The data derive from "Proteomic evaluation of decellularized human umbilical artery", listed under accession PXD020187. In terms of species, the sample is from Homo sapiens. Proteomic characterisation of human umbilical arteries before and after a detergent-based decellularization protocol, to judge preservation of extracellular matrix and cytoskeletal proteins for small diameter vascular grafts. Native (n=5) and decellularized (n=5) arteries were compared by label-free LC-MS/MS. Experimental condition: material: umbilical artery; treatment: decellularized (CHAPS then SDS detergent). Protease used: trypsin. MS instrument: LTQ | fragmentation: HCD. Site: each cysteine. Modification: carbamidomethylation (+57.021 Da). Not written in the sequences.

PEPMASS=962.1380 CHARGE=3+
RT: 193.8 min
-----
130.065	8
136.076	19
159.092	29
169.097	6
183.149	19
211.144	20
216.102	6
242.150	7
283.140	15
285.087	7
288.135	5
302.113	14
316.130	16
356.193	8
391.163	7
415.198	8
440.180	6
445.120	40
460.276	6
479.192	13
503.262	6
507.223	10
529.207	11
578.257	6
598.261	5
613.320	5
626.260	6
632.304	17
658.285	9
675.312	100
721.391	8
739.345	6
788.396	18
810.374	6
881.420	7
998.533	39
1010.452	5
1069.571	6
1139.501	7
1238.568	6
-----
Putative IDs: none found
Observed mass: 2883.392 Da